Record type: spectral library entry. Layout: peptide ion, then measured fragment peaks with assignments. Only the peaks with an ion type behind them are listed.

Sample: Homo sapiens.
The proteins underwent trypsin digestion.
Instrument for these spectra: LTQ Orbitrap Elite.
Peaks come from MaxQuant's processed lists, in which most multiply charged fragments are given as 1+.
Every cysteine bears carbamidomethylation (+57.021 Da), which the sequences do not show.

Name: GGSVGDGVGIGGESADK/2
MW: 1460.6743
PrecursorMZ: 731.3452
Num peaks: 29
129.10 8 y1-H2O
130.09 5 y1-NH3
147.11 12 y1
202.08 19 b3
226.08 39 int(GGE-H2O)
230.08 4 int(GDG)
244.09 70 int(GGE)
273.16 10 a4
283.14 17 b4-H2O
301.15 9 b4
329.15 6 int(VGDG)
333.18 6 y3
358.17 6 b5
420.21 12 y4
455.19 6 b6-H2O
512.21 7 b7-H2O
601.30 5 a8
606.28 7 y6
611.28 8 b8-H2O
629.29 8 b8
663.29 60 y7
722.34 14 p-H2O^2
776.38 9 y8
833.40 100 y9
932.47 8 y10
989.49 42 y11
1104.52 16 y12
1143.54 7 y13-H2O
1161.54 72 y13
Confidence: near certain, 99%